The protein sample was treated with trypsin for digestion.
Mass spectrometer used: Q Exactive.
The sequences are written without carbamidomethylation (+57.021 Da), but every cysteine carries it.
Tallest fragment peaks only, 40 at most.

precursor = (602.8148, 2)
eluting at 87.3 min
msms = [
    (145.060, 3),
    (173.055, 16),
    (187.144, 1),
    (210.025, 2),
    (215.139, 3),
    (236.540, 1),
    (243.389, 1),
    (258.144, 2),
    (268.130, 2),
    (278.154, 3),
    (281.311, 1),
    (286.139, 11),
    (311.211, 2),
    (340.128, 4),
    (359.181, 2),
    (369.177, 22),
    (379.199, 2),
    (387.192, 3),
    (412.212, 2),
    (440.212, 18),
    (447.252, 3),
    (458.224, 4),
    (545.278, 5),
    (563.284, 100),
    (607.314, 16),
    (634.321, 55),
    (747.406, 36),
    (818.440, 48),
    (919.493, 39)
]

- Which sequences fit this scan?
  (carb)-EITALAPSTMK, 90%

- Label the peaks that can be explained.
  278.154: y2; 379.199: y3; 563.284: y5; 634.321: y6; 747.406: y7; 818.440: y8; 919.493: y9; 173.055: b1; 286.139: b2; 458.224: b4; 545.278: y5-H2O; 268.130: b2-H2O; 369.177: b3-H2O; 440.212: b4-H2O; 145.060: a1; 258.144: a2; 187.144: IT-CO internal; 215.139: IT internal

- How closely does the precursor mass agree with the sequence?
  The error is -1.6 ppm, given a calculated m/z of 602.8157.

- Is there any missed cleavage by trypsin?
  Missed cleavages: none.

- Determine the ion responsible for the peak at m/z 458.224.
  What appears at m/z 458.224 is b4, namely the first 4 residues (EITA), charge 1+.